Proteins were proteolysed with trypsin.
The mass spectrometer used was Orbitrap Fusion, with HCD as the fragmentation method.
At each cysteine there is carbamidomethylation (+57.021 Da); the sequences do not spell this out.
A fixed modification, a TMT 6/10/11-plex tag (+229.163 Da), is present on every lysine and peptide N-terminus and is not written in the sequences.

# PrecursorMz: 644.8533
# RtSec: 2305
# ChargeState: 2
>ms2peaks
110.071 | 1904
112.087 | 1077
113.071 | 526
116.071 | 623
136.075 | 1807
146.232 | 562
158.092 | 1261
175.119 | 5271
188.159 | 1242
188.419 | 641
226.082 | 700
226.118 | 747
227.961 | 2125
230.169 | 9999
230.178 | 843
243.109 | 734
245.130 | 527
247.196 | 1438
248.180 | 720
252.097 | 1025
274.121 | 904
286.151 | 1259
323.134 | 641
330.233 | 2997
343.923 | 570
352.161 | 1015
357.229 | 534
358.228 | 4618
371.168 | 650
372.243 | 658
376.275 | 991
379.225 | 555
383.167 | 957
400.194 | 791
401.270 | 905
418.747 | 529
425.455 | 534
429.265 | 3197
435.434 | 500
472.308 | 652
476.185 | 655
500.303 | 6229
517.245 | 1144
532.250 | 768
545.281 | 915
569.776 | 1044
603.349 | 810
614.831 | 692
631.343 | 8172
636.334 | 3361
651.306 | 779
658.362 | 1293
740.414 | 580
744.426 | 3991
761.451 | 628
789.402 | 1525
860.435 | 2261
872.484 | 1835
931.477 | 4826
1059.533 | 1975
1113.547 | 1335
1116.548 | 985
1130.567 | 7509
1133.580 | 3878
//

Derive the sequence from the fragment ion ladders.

Precursor m/z 644.8533 at 2+ works out to 1287.692 Da neutral mass.

For the y series, read from the C-terminus and start from water plus a proton (19.018):
y1 175.119: +156.101 = R
y? 545.281: +370.162 = an unassigned stretch
y? 658.362: +113.081 = L/I
y? 789.402: +131.040 = M
y? 860.435: +71.033 = A
y? 931.477: +71.042 = A
Delta mass, final y ion to intact peptide (MH+): 357.22 = Q with the terminal +229.16

b series, N-terminal end first, starting from the mass of a proton (1.007):
b1 358.228: +357.221 = Q with the terminal +229.16
b2 429.265: +71.037 = A
b3 500.303: +71.038 = A
b4 631.343: +131.040 = M
b5 744.426: +113.083 = L/I
b6 872.484: +128.058 = Q
Difference between MH+ less water and the last b ion: 398.20 = an unassigned stretch

Joining the ladders at b 872.484 and y 175.119: 242.10 = maybe N + Q; order not shown

The steps fix QAAMLQ[242.10]R, where a mass stands for residues that they leave open. L = Leu or Ile.

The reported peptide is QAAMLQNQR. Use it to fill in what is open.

Gap 242.10 -> NQ (242.102)
Total: 1287.692 Da calculated, 1287.692 Da from the precursor.

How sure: secure, 99%
Fragment annotation: 112.087 (imm. R-NH3), 158.092 (y1-NH3), 175.119 (y1), 230.169 (whole tag), 243.109 (int. QN), 245.130 (int. ML), 274.121 (int. AAM), 286.151 (y2-NH3), 330.233 (a1), 358.228 (b1), 371.168 (int. QNQ), 400.194 (y3-NH3), 401.270 (a2), 429.265 (b2), 472.308 (a3), 500.303 (b3), 545.281 (y4), 603.349 (a4), 631.343 (b4), 636.334 (precursor-NH3^2), 658.362 (y5), 744.426 (b5), 789.402 (y6), 860.435 (y7), 872.484 (b6), 931.477 (y8)